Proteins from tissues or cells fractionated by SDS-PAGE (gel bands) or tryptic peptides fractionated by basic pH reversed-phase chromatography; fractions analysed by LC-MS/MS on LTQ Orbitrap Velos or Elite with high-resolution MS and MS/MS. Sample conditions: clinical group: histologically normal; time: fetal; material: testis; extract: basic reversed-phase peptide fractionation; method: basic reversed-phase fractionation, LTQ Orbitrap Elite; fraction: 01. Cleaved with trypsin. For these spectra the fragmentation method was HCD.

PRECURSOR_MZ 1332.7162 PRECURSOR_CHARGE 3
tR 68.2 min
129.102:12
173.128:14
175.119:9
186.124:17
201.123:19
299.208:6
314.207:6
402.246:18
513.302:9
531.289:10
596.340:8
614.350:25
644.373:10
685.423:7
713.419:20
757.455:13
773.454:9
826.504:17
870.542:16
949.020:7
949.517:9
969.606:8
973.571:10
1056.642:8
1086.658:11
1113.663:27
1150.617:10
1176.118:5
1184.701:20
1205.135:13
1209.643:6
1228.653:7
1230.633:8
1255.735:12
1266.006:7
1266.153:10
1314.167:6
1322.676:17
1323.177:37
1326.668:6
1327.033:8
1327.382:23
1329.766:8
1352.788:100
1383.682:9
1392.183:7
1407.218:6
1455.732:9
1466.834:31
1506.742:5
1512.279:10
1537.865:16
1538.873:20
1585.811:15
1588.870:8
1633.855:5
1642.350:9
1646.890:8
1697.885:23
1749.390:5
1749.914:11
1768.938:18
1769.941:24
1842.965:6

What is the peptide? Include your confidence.
SLLGKDVLFLKDC[Carbamidomethyl]VGPEVEKAC[Carbamidomethyl]ANPAAGSVILLENLR
Posterior probability: 0.99
Not ruled out: n/a

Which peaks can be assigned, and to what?
a2 at 173.128, y1 at 175.119, internal-GK at 186.124, b2 at 201.123, internal-LGK at 299.208, b3 at 314.207, y3 at 402.246, y4 at 531.289, b6-H2O at 596.340, b6 at 614.350, y5 at 644.373, a7 at 685.423, b7 at 713.419, y6 at 757.455, b8 at 826.504, y7 at 870.542, y18^2 at 949.020, y18^2 M+1 at 949.517, y8 at 969.606, b9 at 973.571, y9 at 1056.642, b10 at 1086.658, y10 at 1113.663, y22^2 at 1176.118, y11 at 1184.701, y12 at 1255.735, y35^3 at 1266.006, b24-NH3^2 at 1314.167, b24^2 at 1322.676, b24^2 M+1 at 1323.177, precursor-NH3^3 at 1327.033, b12 at 1329.766, y13 at 1352.788, y27^2 at 1455.732, y14 at 1466.834, y28^2 at 1512.279, y15 at 1537.865, y15 M+1 at 1538.873, y29^2 at 1585.811, b14 at 1588.870, y30-NH3^2 at 1633.855, y30^2 at 1642.350, y16 at 1697.885, y32^2 at 1749.390, y17 at 1768.938, y17 M+1 at 1769.941